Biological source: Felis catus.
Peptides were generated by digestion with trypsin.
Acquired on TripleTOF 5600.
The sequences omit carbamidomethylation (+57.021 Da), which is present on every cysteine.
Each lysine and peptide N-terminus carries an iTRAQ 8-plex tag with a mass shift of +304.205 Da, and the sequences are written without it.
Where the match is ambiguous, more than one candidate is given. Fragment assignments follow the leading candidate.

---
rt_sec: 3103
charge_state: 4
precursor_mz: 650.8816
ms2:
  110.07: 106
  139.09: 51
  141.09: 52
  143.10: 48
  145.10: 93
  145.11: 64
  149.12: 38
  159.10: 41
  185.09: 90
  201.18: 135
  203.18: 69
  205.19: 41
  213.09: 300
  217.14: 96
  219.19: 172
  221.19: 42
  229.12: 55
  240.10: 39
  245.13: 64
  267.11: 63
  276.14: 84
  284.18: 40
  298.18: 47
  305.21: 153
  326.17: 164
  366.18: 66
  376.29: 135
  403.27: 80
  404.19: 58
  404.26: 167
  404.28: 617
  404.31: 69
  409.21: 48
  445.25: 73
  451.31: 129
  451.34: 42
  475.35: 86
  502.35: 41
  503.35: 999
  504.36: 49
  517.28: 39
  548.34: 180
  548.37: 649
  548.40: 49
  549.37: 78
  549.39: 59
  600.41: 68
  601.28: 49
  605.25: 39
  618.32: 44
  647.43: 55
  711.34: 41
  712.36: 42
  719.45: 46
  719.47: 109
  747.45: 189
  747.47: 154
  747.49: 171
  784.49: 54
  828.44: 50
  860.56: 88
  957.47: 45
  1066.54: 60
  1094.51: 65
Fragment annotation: 503.35 [b2]; 548.37 [y2]; 404.28 [b1]; 213.09 [internal PD]; 747.47 [b4]; 305.21 [tag ion]; 376.29 [a1]; 719.47 [a4]; 110.07 [immonium H]; 185.09 [internal PD-CO]; 860.56 [b5]; 475.35 [a2]; 276.14 [internal FQ]; 600.41 [b3]; 366.18 [internal VEH]; 267.11 [internal EH]; 647.43 [y3]; 784.49 [y4]; 517.28 [internal IFQQ]
Candidate: VVPFIPDIFQQVEHVPK
How sure: 99%
Monoisotopic mass: 2599.4988 Da
Mass error: -0.6 ppm
Intensity explained: 54%
Bonds covered: 8 of 16
Source protein: GDNF/GAS1 domain-containing protein (GFRA1, A0ABI7WV48)
Protein positions: 134-150
Organism: Felis catus